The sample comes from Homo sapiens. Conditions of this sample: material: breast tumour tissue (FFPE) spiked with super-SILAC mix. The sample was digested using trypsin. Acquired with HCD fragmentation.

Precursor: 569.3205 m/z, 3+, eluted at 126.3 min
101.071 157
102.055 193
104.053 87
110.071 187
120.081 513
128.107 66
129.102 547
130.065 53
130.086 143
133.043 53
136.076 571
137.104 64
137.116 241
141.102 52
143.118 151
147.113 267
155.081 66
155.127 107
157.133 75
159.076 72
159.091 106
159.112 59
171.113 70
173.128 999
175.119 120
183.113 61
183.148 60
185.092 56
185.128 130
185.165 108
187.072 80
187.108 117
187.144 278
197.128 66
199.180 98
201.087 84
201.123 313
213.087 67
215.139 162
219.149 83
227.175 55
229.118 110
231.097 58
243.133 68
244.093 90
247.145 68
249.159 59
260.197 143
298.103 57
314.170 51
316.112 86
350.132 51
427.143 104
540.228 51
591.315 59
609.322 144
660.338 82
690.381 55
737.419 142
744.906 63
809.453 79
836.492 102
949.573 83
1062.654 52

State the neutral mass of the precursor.
In daltons, 1704.940, from (m/z − 1.00728) × 3.

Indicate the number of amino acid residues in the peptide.
The peptide is 15 residues long.

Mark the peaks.
y1 +K 147.11
y2 +I 260.20
y5 +GYE 609.32
y6 +K 737.42
y7 +V 836.49
y8 +L 949.57
y9 +L 1062.65
b2 +SI 201.12
y1-H2O 129.10
y1-NH3 130.09
y5-H2O 591.32
y13-NH3²⁺ 744.91
b2-H2O 183.11
a2 173.13
int(DAE-H2O) 298.10
int(AEL) 314.17
int(DAE) 316.11
int(GYE) 350.13
immonium Q 101.07
immonium E 102.06
immonium Y 136.08

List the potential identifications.
SIQDAELLVKGYEIK (very strong)

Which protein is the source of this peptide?
Microtubule-actin cross-linking factor 1, isoforms 1/2/3/4/5 (MACF1, Q9UPN3), residues 1165 to 1179.

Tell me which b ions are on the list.
b2.

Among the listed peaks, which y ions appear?
y1, y2, y5, y6, y7, y8 and y9.